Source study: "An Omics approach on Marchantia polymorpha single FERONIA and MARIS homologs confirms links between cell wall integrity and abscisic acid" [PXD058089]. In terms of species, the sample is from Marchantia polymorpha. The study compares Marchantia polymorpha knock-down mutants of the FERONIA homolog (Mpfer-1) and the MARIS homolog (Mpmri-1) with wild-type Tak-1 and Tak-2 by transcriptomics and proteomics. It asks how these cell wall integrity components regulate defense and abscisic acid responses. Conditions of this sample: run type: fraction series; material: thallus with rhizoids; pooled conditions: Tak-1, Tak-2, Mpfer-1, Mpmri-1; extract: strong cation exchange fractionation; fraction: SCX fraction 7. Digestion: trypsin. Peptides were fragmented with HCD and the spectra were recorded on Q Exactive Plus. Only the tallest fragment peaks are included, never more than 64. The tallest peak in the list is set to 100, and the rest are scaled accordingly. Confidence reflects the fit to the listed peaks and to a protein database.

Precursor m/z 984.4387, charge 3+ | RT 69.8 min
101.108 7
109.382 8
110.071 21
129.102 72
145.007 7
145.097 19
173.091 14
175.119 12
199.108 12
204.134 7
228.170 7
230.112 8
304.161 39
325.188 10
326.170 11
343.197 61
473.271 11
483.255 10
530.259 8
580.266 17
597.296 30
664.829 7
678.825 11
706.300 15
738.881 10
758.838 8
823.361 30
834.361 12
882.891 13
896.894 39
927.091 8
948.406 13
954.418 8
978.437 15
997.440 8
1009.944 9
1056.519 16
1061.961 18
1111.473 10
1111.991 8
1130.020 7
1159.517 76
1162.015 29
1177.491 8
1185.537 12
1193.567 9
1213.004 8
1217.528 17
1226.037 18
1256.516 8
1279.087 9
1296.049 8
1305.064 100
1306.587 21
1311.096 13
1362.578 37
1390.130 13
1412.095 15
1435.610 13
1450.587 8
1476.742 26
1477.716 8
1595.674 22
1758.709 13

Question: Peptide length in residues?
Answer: 25 residues.

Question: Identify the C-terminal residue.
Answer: R (arginine).

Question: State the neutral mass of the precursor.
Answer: 2950.294 Da; that is (m/z − 1.00728) times 3.

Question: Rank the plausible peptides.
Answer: KVDPSAEESIHYC[+57.0215]EFPEVQGETDER
P(correct): 99%

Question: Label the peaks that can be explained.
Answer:
y1	175.12
y2	304.16
y6	706.30
y7	834.36
y10	1159.52
y10(2+)	580.27
y11	1306.59
y12	1435.61
y13	1595.67
y14	1758.71
y15(2+)	948.41
y19(2+)	1177.49
y20(2+)	1213.00
y21(2+)	1256.52
y22(2+)	1305.06
y23(2+)	1362.58
y24(2+)	1412.10
b2	228.17
b3	343.20
b10	1056.52
b11	1193.57
b11(2+)	597.30
b12(2+)	678.83
b13(2+)	758.84
b14(2+)	823.36
b15(2+)	896.89
b17(2+)	1009.94
y22-H2O(2+)	1296.05
b3-H2O	325.19
b3-NH3	326.17
a1	101.11
precursor-H2O(3+)	978.44
imm H	110.07

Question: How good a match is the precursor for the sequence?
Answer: The deviation from the calculated m/z of 984.4382 is +0.5 ppm.

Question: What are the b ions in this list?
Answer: b2, b3, b10, b11, b12, b13, b14, b15 and b17.

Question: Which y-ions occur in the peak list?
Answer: y1, y2, y6, y7, y10, y11, y12, y13, y14, y15, y19, y20, y21, y22, y23 and y24.

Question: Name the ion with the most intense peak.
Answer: m/z 1305.064: y22(2+), the last 22 residues (PSAEESIHYCEFPEVQGETDER), charge 2+.